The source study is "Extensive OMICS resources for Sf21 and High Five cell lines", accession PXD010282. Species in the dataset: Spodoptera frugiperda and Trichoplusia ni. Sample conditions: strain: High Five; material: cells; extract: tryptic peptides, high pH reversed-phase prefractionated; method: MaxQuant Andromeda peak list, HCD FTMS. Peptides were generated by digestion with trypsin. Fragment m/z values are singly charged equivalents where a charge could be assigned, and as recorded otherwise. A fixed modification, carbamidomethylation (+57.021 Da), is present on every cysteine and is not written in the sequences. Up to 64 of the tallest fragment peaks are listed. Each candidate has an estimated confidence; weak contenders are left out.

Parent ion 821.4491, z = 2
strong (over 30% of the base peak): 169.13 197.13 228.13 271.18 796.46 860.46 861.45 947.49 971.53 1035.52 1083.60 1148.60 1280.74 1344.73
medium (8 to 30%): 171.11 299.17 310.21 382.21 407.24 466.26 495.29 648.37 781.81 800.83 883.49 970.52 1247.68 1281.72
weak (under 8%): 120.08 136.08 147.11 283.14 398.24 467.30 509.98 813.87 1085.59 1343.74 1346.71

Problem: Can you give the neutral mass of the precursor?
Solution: The neutral mass is 1640.884 Da, from (m/z − 1.00728) × 2.

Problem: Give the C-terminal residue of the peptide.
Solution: Lysine, K.

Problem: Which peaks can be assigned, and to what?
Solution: 147.11 is y1, 407.24 is y3, 648.37 is y5, 860.46 is y7, 947.49 is y8, 1343.74 is y12, 171.11 is b2, 228.13 is b3, 299.17 is b4, 495.29 is b6, 796.46 is y7-CH4SO, 883.49 is y8-CH4SO, 970.52 is y9-CH4SO, 271.18 is a4, 467.30 is a6, 283.14 is internal-GGAP, 310.21 is internal-PVL

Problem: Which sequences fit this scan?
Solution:
1. IGGAPVLSSPDLQM[Oxidation]LK - 0.99

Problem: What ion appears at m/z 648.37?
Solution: What appears at m/z 648.37 is y5, namely the last 5 residues (LQMLK), charge 1+.

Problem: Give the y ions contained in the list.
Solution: y1, y3, y5, y7, y8 and y12.

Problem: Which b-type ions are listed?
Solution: b2, b3, b4 and b6.

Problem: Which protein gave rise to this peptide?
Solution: SFRICE_004991 (LOC118265902, A0A2H1V3B1, Spodoptera frugiperda), residues 44 to 59; it is shared, with other genes numbering 1.